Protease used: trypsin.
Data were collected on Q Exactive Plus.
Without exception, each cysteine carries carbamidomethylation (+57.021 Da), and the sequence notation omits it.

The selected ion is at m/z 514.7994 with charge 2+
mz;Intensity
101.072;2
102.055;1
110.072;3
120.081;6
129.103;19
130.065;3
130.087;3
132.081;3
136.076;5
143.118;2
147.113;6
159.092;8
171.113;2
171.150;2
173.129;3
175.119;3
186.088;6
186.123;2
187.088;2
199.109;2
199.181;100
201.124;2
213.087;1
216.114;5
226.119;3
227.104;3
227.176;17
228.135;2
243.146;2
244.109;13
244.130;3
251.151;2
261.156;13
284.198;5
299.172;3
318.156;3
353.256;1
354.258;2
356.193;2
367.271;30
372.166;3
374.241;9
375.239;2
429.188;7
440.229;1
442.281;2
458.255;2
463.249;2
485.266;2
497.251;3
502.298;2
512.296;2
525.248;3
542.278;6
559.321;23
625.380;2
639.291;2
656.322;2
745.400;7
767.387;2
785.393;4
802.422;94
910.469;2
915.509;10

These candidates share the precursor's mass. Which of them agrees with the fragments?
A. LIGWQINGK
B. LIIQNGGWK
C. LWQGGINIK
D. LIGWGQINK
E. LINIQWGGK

The answer is D, LIGWGQINK. Matched b and y ions per candidate: 8 for A, 5 for B, 5 for C, 11 for D and 6 for E.

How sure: 0.99
Fragment matches: 147.113 y1; 261.156 y2; 374.241 y3; 502.298 y4; 559.321 y5; 745.400 y6; 802.422 y7; 915.509 y8; 458.255 y8++; 227.176 b2; 284.198 b3; 129.103 y1-H2O; 130.087 y1-NH3; 243.146 y2-H2O; 244.130 y2-NH3; 785.393 y7-NH3; 199.181 a2; 143.118 IG-CO internal; 171.113 IG internal; 186.088 GQ internal; 216.114 GW-CO internal; 228.135 IN internal; 244.109 GW internal; 299.172 GQI internal; 356.193 QIN internal; 372.166 WGQ internal; 429.188 GWGQ internal; 101.072 immonium Q; 159.092 immonium W